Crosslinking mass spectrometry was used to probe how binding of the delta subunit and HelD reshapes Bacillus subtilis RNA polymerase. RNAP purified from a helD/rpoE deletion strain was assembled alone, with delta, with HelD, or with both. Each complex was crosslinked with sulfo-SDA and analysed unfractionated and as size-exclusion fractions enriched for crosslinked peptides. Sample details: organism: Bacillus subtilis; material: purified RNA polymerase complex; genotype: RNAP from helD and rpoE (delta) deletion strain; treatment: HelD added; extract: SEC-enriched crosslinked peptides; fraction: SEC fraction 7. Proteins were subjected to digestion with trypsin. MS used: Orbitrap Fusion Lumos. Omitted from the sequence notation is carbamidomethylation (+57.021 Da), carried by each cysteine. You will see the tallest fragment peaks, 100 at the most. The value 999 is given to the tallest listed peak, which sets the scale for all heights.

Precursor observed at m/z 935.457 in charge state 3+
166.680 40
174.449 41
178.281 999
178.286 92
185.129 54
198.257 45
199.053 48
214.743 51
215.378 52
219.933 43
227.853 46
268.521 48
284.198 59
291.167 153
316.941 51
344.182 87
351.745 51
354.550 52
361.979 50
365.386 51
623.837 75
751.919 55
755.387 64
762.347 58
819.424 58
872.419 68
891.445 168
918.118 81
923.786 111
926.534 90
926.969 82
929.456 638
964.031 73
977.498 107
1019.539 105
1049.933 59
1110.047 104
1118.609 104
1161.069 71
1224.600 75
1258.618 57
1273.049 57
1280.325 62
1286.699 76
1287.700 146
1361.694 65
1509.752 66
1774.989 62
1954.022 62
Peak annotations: 291.167 = y3, 891.445 = y8, 1019.539 = y9, 1118.609 = y10, 623.837 = y11²⁺, 1361.694 = y12, 1110.047 = y19²⁺, 1224.600 = y21²⁺, 929.456 = prec-H2O³⁺, 344.182 = internal TEL
Best candidate: [Acetyl]-ADKQTHETELTFDQVKEQLTESGK
Estimated probability: 75%
Competing matches: ADK[Acetyl]QTHETELTFDQVKEQLTESGK [10%]
Localization is not certain.
Neutral mass: 2803.349 Da